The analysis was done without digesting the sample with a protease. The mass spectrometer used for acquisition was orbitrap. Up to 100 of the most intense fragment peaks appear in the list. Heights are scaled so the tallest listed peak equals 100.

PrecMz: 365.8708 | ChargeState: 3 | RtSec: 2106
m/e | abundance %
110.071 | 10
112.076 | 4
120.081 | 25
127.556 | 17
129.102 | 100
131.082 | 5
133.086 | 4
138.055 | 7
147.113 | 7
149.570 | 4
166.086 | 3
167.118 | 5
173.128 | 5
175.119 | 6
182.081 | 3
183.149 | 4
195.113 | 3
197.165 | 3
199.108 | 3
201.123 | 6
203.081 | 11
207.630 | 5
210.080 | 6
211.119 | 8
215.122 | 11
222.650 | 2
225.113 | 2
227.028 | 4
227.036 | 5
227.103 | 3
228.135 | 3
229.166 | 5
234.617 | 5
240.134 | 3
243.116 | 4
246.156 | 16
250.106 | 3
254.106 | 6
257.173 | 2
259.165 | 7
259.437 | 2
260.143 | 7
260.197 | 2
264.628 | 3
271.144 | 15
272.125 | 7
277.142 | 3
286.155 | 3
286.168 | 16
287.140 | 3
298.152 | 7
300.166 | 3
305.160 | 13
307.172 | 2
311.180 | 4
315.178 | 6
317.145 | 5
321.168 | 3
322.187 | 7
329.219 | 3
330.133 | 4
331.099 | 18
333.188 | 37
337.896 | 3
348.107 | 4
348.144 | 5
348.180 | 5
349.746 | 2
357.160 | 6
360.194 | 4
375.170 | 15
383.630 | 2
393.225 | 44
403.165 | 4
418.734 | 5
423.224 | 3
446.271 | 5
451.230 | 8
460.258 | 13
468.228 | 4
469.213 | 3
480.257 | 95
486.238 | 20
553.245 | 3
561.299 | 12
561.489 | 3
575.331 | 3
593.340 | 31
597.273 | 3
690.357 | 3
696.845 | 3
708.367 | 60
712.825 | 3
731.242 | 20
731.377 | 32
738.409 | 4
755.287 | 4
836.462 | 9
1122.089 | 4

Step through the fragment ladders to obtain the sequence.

The precursor has m/z 365.8708 and charge 3+, which gives a neutral mass of 1094.591 Da.

y series, read from the C-terminus, starting from water plus a proton (19.018):
y1 166.086: +147.068 = F
y2 322.187: +156.101 = R
y3 393.225: +71.038 = A
y4 480.257: +87.032 = S
y5 593.340: +113.083 = L/I
y6 708.367: +115.027 = D
y7 836.462: +128.095 = K
The last y ion falls 259.14 short of MH+, which corresponds to possibly K + M (order not shown)

The steps fix <gap 259.14>KDLSARF, where a mass stands for residues that they leave open. L stands for leucine or isoleucine, which have the same mass.

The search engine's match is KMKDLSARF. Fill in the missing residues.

KM weighs 259.135, for the gap of 259.14.
The whole peptide comes to 1094.591 Da, against 1094.591 measured.

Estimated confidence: almost certain
Peak identities: {"120.081": "Imm-F", "166.086": "y1", "243.116": "b2-NH3", "260.143": "b2", "300.166": "b5-NH3++", "305.160": "y2-NH3", "315.178": "internal SAR", "322.187": "y2", "360.194": "prec-NH3+++", "375.170": "internal MKD", "393.225": "y3", "418.734": "y7++", "480.257": "y4", "486.238": "b4-NH3", "575.331": "y5-H2O", "593.340": "y5", "690.357": "y6-H2O", "708.367": "y6", "836.462": "y7"}